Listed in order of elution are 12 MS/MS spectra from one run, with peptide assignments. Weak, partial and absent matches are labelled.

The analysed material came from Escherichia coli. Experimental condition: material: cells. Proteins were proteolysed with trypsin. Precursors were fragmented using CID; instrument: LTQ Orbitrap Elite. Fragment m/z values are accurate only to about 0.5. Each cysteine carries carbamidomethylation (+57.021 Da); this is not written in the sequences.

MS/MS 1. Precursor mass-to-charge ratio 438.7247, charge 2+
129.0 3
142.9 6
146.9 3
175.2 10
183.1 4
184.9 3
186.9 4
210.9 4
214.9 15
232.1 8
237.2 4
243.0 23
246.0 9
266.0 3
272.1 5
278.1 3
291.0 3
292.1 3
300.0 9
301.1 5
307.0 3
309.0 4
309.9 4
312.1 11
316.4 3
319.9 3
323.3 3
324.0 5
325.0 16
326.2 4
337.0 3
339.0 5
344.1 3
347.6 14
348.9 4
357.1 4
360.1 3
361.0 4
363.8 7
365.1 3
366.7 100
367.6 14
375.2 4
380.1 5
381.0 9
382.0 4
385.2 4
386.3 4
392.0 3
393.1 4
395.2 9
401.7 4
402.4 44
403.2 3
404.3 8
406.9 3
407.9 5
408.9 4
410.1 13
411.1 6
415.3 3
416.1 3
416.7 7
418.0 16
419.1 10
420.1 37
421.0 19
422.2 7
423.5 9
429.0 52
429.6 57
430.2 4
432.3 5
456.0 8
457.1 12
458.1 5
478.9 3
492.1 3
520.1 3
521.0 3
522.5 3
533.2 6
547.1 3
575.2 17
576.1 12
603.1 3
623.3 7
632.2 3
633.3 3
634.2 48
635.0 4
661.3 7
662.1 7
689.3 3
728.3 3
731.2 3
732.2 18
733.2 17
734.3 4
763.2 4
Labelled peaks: y(1) +R = 175.2 | y(2) +A = 246.0 | b(3) +LAD = 300.0 | precursor-H2O++ = 429.6
Call: LADETTAR, less likely; else LEHYTGR via the M+1 peak, less likely

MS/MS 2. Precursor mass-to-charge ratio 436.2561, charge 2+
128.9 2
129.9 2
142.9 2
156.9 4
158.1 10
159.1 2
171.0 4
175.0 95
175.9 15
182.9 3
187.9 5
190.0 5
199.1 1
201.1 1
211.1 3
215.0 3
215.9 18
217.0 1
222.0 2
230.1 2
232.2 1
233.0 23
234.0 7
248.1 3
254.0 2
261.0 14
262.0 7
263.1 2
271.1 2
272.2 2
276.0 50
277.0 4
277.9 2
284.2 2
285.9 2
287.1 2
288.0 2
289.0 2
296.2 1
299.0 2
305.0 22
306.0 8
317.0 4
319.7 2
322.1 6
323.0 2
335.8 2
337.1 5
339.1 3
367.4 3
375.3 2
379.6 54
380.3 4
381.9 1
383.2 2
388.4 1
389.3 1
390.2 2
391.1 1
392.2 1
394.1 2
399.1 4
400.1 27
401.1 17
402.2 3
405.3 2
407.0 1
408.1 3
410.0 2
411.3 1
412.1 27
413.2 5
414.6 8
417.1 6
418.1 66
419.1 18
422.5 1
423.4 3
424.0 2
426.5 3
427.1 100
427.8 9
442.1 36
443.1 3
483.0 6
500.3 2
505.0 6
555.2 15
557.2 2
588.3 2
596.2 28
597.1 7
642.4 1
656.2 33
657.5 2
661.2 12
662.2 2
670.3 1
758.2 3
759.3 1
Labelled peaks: y(1) +R = 175.0 | y(4) +PVA = 442.1 | y(5) +I = 555.2 | y(6) +T = 656.2 | y(7)++ +T = 379.6 | b(2) +NT = 215.9 | b(3) +T = 317.0 | y(1)-H2O = 156.9 | b(3)-H2O = 299.0 | b(4)-H2O = 412.1 | a(2) = 187.9 | precursor-H2O++ = 427.1 | y(4) iso1 = 443.1
Call: NTTIPVAR, less likely

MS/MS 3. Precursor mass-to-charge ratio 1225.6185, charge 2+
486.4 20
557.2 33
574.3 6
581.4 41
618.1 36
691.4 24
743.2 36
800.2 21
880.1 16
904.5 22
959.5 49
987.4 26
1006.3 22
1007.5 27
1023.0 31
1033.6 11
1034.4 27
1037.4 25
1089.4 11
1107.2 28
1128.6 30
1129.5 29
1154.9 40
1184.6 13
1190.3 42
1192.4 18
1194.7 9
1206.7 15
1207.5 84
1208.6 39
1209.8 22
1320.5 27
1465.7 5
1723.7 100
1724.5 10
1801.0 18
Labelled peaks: nothing assigned
Call: not identified

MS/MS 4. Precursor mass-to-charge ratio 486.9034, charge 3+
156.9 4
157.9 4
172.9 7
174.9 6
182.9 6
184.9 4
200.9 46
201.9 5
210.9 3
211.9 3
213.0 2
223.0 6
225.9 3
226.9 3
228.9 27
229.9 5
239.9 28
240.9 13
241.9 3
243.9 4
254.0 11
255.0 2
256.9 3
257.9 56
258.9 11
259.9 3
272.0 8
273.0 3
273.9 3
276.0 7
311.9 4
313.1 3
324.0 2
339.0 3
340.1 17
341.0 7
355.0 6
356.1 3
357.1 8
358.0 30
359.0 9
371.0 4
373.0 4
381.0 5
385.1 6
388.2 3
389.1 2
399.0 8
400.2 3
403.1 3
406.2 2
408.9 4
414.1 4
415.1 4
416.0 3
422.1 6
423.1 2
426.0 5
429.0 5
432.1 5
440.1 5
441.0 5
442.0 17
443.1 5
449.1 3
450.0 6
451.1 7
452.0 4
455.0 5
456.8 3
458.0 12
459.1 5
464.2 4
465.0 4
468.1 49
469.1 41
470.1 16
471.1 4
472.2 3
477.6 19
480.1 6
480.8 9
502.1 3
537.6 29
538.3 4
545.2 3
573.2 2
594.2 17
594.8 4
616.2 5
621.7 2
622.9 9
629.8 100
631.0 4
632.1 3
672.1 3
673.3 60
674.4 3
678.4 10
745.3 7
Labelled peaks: nothing assigned
Call: no reliable match

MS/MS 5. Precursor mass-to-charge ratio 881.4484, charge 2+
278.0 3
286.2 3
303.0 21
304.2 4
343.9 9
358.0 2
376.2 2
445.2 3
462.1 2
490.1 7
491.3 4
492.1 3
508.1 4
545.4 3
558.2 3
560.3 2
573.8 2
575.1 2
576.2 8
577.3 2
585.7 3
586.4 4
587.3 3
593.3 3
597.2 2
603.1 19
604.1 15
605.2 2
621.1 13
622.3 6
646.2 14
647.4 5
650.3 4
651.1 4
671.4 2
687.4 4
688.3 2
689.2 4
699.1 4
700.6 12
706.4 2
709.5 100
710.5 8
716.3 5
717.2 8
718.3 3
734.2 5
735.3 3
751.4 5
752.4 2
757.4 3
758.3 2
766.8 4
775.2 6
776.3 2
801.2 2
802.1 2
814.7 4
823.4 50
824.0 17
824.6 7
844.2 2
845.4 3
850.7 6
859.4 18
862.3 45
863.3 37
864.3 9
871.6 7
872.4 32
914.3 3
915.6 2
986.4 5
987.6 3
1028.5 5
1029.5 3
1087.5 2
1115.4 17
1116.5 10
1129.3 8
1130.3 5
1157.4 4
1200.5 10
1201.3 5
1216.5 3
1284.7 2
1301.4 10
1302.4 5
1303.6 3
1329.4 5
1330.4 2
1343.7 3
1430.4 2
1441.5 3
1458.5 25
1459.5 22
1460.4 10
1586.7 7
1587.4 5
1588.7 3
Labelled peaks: nothing assigned
Call: none found

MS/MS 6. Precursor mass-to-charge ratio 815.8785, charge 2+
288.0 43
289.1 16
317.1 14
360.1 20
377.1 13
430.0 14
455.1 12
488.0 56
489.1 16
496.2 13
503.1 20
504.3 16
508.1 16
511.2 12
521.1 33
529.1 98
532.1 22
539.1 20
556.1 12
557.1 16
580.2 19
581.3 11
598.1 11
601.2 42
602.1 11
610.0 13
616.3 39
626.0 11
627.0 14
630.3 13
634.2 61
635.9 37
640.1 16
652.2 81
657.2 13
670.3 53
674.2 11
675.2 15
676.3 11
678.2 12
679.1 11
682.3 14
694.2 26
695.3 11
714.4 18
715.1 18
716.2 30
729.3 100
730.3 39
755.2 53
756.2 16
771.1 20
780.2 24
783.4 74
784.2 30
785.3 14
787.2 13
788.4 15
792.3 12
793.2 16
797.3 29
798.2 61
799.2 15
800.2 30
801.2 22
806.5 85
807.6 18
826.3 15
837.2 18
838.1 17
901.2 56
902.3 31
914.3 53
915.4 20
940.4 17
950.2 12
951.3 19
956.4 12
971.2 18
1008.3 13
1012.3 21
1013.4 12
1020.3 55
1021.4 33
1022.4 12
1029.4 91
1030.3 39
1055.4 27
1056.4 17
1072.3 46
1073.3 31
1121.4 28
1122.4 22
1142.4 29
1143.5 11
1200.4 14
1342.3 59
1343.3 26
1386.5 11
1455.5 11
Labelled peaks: y(2) +IR = 288.0 | y(4) +EY = 580.2 | y(7) +EM[+15.9949]D = 971.2 | y(8) +T = 1072.3 | y(9) +K = 1200.4 | y(9)++ = 601.2 | y(10)++ +L = 657.2 | y(11)++ +N = 714.4 | b(3) +SDN = 317.1 | b(4) +L = 430.0 | b(7) +KTE = 788.4 | b(11) = 1342.3 | b(12) +I = 1455.5 | y(5)-NH3 = 678.2 | b(7)-NH3 = 771.1 | precursor-H2O++ = 806.5 | y(8) iso1 = 1073.3 | b(11) iso1 = 1343.3
Call: SDNLKTEM[+15.9949]DEYIR via the M+1 peak, highly likely
Elemental formula: C67H108N18O27S
Explained intensity: 19%

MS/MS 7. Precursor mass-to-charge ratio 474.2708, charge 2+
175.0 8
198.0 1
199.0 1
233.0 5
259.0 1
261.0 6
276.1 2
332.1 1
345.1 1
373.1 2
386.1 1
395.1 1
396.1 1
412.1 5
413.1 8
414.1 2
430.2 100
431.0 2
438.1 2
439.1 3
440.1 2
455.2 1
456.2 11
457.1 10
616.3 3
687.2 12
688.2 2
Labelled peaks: y(1) +R = 175.0 | y(6) = 616.3 | y(7) +A = 687.2 | b(2) +IF = 261.0 | a(2) = 233.0 | y(7) iso1 = 688.2
Call: IFAGGDIVR, about even

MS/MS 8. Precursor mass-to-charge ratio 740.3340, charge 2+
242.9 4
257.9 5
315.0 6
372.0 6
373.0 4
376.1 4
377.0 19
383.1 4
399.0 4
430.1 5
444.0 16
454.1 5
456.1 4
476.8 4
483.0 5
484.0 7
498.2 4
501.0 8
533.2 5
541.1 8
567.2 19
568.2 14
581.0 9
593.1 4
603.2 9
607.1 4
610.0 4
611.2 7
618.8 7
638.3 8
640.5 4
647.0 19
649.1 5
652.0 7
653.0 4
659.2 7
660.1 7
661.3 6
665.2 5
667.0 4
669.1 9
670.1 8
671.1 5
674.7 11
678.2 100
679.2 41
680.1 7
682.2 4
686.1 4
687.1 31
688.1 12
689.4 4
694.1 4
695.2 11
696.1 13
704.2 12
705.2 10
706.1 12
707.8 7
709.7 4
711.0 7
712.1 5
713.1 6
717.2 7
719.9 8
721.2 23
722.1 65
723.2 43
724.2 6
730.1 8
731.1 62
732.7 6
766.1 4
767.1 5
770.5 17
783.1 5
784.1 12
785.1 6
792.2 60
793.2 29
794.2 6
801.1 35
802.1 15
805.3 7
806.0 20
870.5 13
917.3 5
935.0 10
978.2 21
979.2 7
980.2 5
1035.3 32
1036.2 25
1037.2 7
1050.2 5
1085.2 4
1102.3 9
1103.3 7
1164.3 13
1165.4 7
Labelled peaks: nothing assigned
Call: not identified

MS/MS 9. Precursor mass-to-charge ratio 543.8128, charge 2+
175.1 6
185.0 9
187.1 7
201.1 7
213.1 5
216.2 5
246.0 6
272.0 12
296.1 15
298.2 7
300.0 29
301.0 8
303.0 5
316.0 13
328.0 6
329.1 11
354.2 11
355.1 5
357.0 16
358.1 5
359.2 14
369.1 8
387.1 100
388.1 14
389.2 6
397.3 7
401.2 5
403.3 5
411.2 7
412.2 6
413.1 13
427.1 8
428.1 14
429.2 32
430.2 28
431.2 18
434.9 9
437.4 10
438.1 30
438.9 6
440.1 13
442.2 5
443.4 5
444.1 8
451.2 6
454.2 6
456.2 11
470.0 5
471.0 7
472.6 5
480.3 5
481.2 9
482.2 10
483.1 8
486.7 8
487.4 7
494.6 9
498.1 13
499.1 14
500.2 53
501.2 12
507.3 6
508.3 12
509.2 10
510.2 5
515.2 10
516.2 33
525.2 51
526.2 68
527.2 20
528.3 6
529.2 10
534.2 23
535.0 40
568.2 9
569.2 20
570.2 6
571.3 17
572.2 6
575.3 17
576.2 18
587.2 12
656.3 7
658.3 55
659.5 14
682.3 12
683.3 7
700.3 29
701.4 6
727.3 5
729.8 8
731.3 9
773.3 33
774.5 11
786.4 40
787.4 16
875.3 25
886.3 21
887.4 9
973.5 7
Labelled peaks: y(1) +R = 175.1 | y(2) +A = 246.0 | y(3) +L = 359.2 | y(5) +VA = 529.2 | y(6) +E = 658.3 | y(7) +Q = 786.4 | y(8)++ +W = 486.7 | b(2) +IW = 300.0 | b(3) +Q = 428.1 | b(5) +EV = 656.3 | b(6) +A = 727.3 | b(3)-NH3 = 411.2 | a(2) = 272.0 | precursor-H2O++ = 534.2 | precursor-NH3++ = 535.0 | y(6) iso1 = 659.5 | y(7) iso1 = 787.4
Call: IWQEVALAR via the M+1 peak, highly likely
Elemental formula: C50H80N14O13
Explained intensity: 21%

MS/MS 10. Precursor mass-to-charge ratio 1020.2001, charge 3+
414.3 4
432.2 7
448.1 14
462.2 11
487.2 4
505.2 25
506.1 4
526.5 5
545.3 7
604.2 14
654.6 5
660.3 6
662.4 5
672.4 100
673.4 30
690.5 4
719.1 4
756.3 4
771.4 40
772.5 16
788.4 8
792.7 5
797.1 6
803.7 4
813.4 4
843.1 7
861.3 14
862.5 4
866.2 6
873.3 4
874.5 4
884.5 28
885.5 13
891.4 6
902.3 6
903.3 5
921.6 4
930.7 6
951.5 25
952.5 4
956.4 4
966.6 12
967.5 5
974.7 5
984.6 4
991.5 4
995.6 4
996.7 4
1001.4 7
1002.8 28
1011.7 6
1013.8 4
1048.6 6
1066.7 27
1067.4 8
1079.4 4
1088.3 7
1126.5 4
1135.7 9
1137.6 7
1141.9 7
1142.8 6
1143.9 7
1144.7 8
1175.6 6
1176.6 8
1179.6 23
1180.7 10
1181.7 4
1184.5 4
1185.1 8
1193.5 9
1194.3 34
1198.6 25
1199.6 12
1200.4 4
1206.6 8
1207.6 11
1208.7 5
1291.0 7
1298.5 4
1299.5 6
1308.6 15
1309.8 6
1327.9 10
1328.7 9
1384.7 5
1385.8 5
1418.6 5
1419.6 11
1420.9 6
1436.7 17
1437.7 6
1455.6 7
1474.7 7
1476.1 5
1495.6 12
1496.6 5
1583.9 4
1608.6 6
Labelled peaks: nothing assigned
Call: no reliable match

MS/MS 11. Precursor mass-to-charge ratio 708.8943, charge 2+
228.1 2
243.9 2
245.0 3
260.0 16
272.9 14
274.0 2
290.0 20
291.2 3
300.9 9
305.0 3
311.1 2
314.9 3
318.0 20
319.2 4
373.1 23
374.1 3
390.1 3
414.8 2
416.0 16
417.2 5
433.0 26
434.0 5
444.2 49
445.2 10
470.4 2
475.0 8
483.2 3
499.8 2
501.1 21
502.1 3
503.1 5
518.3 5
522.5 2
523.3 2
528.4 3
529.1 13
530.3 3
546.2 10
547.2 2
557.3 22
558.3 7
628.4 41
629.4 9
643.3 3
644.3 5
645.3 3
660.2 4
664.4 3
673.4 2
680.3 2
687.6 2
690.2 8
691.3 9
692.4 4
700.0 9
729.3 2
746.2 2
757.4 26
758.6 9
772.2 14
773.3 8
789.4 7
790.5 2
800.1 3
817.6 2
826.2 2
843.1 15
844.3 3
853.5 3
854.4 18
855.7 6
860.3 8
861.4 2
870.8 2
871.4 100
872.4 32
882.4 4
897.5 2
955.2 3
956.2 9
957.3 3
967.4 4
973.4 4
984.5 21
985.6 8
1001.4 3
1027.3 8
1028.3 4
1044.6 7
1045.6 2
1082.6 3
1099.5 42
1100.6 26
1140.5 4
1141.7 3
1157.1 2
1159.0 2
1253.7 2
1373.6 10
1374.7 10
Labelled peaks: y(4) = 433.0 | y(5) +L = 546.2 | y(9) = 872.4 | y(10) +T = 973.4 | b(4) = 444.2 | b(6) +TV = 644.3 | b(8) +GA = 772.2 | b(9) +V = 871.4 | b(10) +L = 984.5 | y(5)-NH3 = 529.1 | y(6)-NH3 = 628.4 | b(9)-H2O = 853.5 | b(10)-NH3 = 967.4 | y(4)-NH3 or a(4) = 416.0 | b(9)-NH3 or y(9)-H2O = 854.4 | precursor-H2O++ = 700.0 | y(4) iso1 = 434.0 | b(4) iso1 = 445.2 | y(5)-NH3 iso1 = 530.3 | y(5) iso1 = 547.2 | y(6)-NH3 iso1 = 629.4 | b(10) iso1 = 985.6
Call: KSDLTVGAVLSGNR, less likely

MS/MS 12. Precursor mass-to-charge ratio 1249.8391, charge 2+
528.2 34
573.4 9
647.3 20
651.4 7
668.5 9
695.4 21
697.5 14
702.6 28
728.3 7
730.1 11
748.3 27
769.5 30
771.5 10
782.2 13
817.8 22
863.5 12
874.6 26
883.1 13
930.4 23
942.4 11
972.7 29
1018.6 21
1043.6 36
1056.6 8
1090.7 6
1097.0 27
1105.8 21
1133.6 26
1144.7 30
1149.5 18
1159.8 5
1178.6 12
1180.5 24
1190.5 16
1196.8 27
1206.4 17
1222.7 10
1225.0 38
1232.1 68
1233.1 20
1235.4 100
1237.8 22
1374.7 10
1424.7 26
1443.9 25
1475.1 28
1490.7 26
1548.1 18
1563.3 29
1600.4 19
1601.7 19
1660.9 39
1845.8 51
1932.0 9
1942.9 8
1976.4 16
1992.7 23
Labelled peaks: nothing assigned
Call: unassigned